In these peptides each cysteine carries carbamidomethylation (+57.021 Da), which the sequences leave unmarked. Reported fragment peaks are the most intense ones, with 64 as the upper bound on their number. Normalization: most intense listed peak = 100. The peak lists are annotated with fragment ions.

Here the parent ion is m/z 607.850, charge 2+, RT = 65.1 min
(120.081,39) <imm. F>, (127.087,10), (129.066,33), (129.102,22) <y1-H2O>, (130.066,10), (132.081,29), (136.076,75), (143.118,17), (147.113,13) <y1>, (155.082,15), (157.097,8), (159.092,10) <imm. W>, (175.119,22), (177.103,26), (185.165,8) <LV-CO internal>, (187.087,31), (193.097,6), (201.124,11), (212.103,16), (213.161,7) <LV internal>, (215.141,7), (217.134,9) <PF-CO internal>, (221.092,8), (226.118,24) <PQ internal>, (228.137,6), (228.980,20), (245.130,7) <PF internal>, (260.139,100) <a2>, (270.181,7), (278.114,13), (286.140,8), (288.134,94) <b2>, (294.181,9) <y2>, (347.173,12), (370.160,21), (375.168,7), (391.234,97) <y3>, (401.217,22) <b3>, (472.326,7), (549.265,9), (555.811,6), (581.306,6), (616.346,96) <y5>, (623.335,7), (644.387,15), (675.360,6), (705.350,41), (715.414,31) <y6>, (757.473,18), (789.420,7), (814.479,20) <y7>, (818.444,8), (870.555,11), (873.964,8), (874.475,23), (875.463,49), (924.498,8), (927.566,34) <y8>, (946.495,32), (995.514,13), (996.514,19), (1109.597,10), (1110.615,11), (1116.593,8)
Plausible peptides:
#1 TWLVVPQPFK (very strong, 99%)
Elemental formula: C61H91N13O13
Calculated mass: 1213.6859 Da
Cleavages seen: 7 of 9
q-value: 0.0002
Order not shown by the fragments: T1-W2, P6-Q7
Looks chimeric with: VGLAGLGVMGWR, charge 2, m/z 608.34; its peaks: 157.097: b2; 175.119: y1; 270.181: b3; 705.350: y6; 946.495: y9; 1116.593: y11

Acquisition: Recorded for this sample: organism: Metallosphaera javensis; material: whole cells; treatment: none (host monoculture). Digest: trypsin. The instrument in this experiment was Orbitrap Exploris 480; ions were fragmented by HCD.